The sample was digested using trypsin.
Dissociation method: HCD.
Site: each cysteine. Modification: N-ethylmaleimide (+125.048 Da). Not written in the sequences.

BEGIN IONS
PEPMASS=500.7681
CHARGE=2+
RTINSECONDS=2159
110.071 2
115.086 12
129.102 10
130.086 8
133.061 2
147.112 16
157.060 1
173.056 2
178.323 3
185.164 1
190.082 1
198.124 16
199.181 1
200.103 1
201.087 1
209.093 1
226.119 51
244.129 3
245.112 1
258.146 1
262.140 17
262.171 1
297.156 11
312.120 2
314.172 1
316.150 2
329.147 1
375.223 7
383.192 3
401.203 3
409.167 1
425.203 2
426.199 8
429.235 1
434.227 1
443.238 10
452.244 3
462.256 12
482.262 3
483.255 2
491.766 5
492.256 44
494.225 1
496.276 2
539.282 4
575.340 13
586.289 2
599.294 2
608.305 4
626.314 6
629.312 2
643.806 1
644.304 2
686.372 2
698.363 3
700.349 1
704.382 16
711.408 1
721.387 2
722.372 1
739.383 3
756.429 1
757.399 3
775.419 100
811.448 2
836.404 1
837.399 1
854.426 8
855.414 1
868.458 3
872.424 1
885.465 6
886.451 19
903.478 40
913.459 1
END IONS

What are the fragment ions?
m/z 147.112: y(1)
m/z 262.140: y(2)
m/z 375.223: y(3)
m/z 462.256: y(4)
m/z 575.340: y(5)
m/z 704.382: y(6)
m/z 775.419: y(7)
m/z 903.478: y(8)
m/z 452.244: y(8)++
m/z 226.119: b(2)
m/z 297.156: b(3)
m/z 426.199: b(4)
m/z 539.282: b(5)
m/z 626.314: b(6)
m/z 854.426: b(8)
m/z 129.102: y(1)-H2O
m/z 130.086: y(1)-NH3
m/z 244.129: y(2)-H2O
m/z 245.112: y(2)-NH3
m/z 686.372: y(6)-H2O
m/z 885.465: y(8)-H2O
m/z 886.451: y(8)-NH3
m/z 443.238: y(8)-H2O++
m/z 209.093: b(2)-NH3
m/z 409.167: b(4)-NH3
m/z 608.305: b(6)-H2O
m/z 721.387: b(7)-H2O
m/z 722.372: b(7)-NH3
m/z 837.399: b(8)-NH3
m/z 198.124: a(2)
m/z 491.766: parent-H2O++
m/z 492.256: parent-NH3++
m/z 200.103: int QA
m/z 201.087: int AE
m/z 314.172: int AEL
m/z 316.150: int SLD
m/z 329.147: int QAE
m/z 401.203: int AELS
m/z 429.235: int LSLD

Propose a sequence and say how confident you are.
PQAELSLDK
Est. probability: 0.99

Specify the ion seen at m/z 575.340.
Identity of m/z 575.340: y(5) - the last 5 residues (LSLDK), charge 1+.

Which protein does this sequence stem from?
RHTO0S03e11672g1_1 (RHTO0S_03e11672g, A0A061AM70, Rhodotorula toruloides), residues 88 to 96 (other genes whose proteins hold it: 2).

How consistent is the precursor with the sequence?
A theoretical m/z of 500.7691 puts the error at -2.0 ppm.